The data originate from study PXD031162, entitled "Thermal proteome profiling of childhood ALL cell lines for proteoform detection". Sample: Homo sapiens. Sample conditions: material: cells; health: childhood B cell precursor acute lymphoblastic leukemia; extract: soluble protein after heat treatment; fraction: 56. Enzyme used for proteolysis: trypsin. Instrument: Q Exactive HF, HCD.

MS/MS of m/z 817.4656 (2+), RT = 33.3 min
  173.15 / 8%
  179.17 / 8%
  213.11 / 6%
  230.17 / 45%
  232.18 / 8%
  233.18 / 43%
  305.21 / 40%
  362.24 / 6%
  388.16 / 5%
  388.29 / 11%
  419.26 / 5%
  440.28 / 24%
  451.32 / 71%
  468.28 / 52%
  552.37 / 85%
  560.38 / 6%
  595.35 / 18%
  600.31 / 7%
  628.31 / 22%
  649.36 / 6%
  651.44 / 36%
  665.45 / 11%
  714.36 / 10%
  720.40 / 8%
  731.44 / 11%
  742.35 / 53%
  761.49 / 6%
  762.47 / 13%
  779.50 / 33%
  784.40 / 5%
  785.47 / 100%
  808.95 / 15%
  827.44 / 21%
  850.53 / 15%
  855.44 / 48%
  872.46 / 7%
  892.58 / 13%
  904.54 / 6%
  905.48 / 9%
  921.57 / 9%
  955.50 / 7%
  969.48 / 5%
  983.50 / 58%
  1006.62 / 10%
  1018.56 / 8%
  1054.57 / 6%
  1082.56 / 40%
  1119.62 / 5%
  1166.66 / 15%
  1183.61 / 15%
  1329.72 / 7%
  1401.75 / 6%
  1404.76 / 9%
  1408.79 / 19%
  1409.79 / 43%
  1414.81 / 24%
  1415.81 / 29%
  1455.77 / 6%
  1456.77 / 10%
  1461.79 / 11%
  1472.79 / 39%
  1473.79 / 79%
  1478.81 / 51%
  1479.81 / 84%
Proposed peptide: (+304.21)-GGM(+15.99)FAGQLTK(+304.21) (prob. 99%)
Monoisotopic mass: 1632.9155 Da
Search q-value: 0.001
Taxon: Homo sapiens
Measured neutral mass: 1632.917 Da
Peak labels: precursor-CH4SO²⁺ at 785.47 | y2 at 552.37 | y1 at 451.32 | b8 at 1082.56 | intact tag at 305.21 | y5 at 850.53 | precursor-NH3²⁺ at 808.95 | b9 at 1183.61 | y3 at 665.45 | y6 at 921.57 | b7-CH4SO at 905.48 | b8-CH4SO at 1018.56 | b5-CH4SO at 720.40 | b1 at 362.24 | a8 at 1054.57 | b4-CH4SO at 649.36 | y6-NH3 at 904.54 | b2 at 419.26 | b7 at 969.48 | b9-CH4SO at 1119.62 | b5 at 784.40